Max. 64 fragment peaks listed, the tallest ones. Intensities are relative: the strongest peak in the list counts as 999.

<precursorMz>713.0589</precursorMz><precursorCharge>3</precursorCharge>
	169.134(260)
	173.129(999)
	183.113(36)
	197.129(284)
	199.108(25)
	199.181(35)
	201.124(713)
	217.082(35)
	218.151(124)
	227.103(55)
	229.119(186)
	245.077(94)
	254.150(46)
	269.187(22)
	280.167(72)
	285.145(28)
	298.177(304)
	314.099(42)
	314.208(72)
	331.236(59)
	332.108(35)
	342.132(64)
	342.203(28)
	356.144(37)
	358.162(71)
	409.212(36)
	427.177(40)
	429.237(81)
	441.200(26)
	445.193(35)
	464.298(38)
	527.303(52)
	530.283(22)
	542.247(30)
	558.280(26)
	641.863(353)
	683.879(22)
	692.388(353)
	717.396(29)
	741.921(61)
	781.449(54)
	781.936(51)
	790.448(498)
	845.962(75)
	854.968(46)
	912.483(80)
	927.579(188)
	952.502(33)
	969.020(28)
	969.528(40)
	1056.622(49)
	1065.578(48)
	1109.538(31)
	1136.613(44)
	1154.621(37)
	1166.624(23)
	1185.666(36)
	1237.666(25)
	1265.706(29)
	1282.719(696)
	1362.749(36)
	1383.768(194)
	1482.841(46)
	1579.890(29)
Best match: SLLDEPVTPEEPRPFVLAK, 99%
Modified residues: none | Monoisotopic mass: 2136.1467 Da | Mass error: +3.8 ppm | Explained intensity: 90% | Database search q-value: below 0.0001 | Residues the ladder does not order: S1-L2, P12-V16, A18-K19
Peak assignments:
	169.134(260) internal PV-CO
	173.129(999) a(2)
	183.113(36) b(2)-H2O
	197.129(284) internal PV
	199.108(25) internal TP
	199.181(35) unassigned
	201.124(713) b(2)
	217.082(35) internal DE-CO
	218.151(124) y(2)
	227.103(55) internal EP
	229.119(186) internal LD
	245.077(94) internal DE
	254.150(46) unassigned
	269.187(22) unassigned
	280.167(72) internal PVT-H2O
	285.145(28) unassigned
	298.177(304) internal PVT
	314.099(42) unassigned
	314.208(72) b(3)
	331.236(59) y(3)
	332.108(35) unassigned
	342.132(64) internal DEP
	342.203(28) internal LLD
	356.144(37) internal PEE
	358.162(71) internal LDE
	409.212(36) unassigned
	427.177(40) unassigned
	429.237(81) b(4)
	441.200(26) internal DEPV
	445.193(35) unassigned
	464.298(38) y(8)++
	527.303(52) unassigned
	530.283(22) a(5)
	542.247(30) unassigned
	558.280(26) b(5)
	641.863(353) y(11)++
	683.879(22) y(12)-NH3++
	692.388(353) y(12)++
	717.396(29) unassigned
	741.921(61) y(13)++
	781.449(54) y(14)-H2O++
	781.936(51) y(14)-NH3++
	790.448(498) y(14)++
	845.962(75) y(15)-H2O++
	854.968(46) y(15)++
	912.483(80) y(16)++
	927.579(188) y(8)
	952.502(33) b(9)
	969.020(28) y(17)++
	969.528(40) y(17)++ isotope
	1056.622(49) y(9)
	1065.578(48) unassigned
	1109.538(31) unassigned
	1136.613(44) unassigned
	1154.621(37) unassigned
	1166.624(23) unassigned
	1185.666(36) y(10)
	1237.666(25) unassigned
	1265.706(29) unassigned
	1282.719(696) y(11)
	1362.749(36) unassigned
	1383.768(194) y(12)
	1482.841(46) y(13)
	1579.890(29) y(14)

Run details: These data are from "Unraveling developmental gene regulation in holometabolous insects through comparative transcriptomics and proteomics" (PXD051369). Sample: Bombyx mori. Recorded for this sample: material: whole animal; time: pupa, day 3 post-pupation; stage: pupa. The digestion used trypsin. The instrument was Orbitrap Exploris 480, and the fragmentation method was HCD.